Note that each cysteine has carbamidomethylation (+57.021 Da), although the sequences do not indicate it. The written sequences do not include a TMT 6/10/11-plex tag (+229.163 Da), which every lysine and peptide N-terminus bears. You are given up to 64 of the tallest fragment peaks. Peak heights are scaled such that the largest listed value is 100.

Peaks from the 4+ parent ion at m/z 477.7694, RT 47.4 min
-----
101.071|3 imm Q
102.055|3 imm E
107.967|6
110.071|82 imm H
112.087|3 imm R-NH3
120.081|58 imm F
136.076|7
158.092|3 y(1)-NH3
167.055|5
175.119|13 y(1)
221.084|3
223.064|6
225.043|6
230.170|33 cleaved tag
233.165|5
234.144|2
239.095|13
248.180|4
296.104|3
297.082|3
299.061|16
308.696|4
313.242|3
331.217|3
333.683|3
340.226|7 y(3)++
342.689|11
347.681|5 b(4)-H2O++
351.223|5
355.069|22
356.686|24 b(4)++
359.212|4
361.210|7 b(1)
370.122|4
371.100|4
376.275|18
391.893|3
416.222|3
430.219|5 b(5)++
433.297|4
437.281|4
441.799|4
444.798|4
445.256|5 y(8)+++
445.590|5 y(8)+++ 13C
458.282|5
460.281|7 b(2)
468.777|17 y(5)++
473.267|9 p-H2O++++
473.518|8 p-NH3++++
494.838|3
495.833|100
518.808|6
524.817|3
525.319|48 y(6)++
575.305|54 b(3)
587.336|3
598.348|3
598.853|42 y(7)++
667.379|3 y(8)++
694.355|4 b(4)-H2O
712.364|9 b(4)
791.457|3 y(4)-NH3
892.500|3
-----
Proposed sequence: MVN(+0.98)HFLQEFKR, near certain, 99%
Elemental formula: C82[13C]8H140N20[15N]2O21S
Calculated monoisotopic mass: 1907.0493 Da
Mass error: -0.4 ppm
Intensity explained: 60%
Bond coverage: 8 of 10
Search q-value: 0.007
Protein match: Heat shock 70 kDa protein cognate 4 (HSP70, B5AMI7)
Neutral mass: 1907.048 Da

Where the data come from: The sample analysed here came from Eriocheir sinensis. Conditions of this sample: material: androgenic gland. Digestion was done with trypsin. Precursors were fragmented using HCD; instrument: Q Exactive HF.